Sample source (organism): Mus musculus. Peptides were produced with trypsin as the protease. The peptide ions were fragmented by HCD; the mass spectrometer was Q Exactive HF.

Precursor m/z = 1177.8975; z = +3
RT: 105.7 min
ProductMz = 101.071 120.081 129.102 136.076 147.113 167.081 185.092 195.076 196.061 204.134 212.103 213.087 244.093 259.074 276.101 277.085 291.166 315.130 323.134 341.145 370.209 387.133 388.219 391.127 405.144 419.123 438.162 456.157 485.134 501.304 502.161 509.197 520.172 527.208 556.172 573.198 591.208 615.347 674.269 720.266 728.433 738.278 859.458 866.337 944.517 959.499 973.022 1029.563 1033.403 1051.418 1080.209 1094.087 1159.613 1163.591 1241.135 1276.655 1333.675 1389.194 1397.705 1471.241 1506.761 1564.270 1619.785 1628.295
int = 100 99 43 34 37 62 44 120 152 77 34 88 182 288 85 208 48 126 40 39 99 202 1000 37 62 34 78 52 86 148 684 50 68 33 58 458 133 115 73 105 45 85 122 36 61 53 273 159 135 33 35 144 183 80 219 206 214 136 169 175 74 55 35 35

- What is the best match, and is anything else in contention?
  1. EM(ox)QDAFQNAYMELGGLGERVLGFCQLNLPSGK [0.99]

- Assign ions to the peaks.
  101.071 Q immonium | 120.081 F immonium | 129.102 y1-H2O | 136.076 Y immonium | 147.113 y1 | 167.081 PS-H2O internal | 185.092 PS internal | 204.134 y2 | 213.087 b2-CH4SO | 244.093 QD internal | 259.074 b2-H2O | 276.101 M(ox)Q internal | 277.085 b2 | 291.166 y3 | 315.130 QDA internal | 341.145 b3-CH4SO | 370.209 y4-H2O | 387.133 b3-H2O | 388.219 y4 | 391.127 M(ox)QD internal | 405.144 b3 | 501.304 y5 | 502.161 b4-H2O | 520.172 b4 | 527.208 b5-CH4SO | 573.198 b5-H2O | 591.208 b5 | 615.347 y6 | 720.266 b6-H2O | 728.433 y7 | 738.278 b6 | 859.458 y16^2 | 866.337 b7 | 944.517 y18^2 | 959.499 y9 | 973.022 y19^2 | 1029.563 y20^2 | 1033.403 b9-H2O | 1051.418 b9 | 1094.087 y21^2 | 1159.613 y22^2 | 1163.591 y11 | 1241.135 y23^2 | 1333.675 y25^2 | 1389.194 y26-NH3^2 | 1397.705 y26^2 | 1471.241 y27^2 | 1506.761 y28^2 | 1564.270 y29^2 | 1619.785 y30-NH3^2 | 1628.295 y30^2

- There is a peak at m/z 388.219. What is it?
  m/z 388.219 is identified as y4, representing the last 4 residues (PSGK), charge 1+.

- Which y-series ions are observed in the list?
  y1, y2, y3, y4, y5, y6, y7, y9, y11, y16, y18, y19, y20, y21, y22, y23, y25, y26, y27, y28, y29 and y30.